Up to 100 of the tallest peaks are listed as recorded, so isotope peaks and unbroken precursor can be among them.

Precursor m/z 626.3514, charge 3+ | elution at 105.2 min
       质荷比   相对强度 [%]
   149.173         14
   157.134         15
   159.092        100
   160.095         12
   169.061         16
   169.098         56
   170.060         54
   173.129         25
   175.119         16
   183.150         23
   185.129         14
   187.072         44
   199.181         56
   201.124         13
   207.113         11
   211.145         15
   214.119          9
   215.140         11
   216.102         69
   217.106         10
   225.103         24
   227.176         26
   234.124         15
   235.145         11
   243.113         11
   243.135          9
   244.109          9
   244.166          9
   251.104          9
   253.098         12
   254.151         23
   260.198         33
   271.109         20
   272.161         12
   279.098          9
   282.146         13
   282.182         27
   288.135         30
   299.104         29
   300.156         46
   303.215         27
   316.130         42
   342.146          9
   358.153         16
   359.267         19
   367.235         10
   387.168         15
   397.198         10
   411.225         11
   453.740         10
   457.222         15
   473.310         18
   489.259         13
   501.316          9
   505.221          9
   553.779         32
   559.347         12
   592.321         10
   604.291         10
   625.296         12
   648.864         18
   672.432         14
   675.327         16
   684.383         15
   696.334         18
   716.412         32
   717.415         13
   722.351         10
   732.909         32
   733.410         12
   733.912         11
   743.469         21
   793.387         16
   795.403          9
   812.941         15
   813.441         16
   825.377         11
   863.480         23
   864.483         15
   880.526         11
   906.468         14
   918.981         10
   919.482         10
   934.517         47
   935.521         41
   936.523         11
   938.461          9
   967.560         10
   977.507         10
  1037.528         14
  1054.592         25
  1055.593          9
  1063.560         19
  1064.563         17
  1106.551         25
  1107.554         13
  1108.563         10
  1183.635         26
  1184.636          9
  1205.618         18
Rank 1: EGIIPAIESSHALAEVIK
Confidence: 99%
Modifications: none
Elemental formula: C84H141N21O27
Theoretical neutral mass: 1876.0306 Da
Error: +1.0 ppm
Share of listed intensity explained: 24%
Precursor neutral mass: 1876.032 Da
Order not shown by the fragments: E1-G2, A14-E15, I17-K18
Peaks accounted for:
260.20,y2
359.27,y3
559.35,y5
672.43,y6
743.47,y7
880.53,y8
967.56,y9
1054.59,y10
1183.64,y11
592.32,y11²⁺
648.86,y12²⁺
684.38,y13²⁺
732.91,y14²⁺
187.07,b2
300.16,b3
1205.62,b12
169.06,b2-H2O
282.15,b3-H2O
272.16,a3
282.18,int(IPA)
411.23,int(PAIE)
733.41,y14²⁺+i
733.91,y14²⁺+2i
1055.59,y10+i
1184.64,y11+i

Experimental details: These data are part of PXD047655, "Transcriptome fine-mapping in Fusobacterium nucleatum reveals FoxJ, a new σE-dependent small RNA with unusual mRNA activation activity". The specimen is from Fusobacterium nucleatum subsp. nucleatum ATCC 23726. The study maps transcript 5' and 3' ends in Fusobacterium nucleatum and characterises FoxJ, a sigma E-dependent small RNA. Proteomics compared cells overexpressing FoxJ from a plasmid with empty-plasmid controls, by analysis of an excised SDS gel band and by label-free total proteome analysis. Sample conditions: strain: ATCC 23726; material: cells; genome: NZ_CP028109.1. Proteolysis: trypsin. Spectra were recorded on Orbitrap Fusion using HCD fragmentation.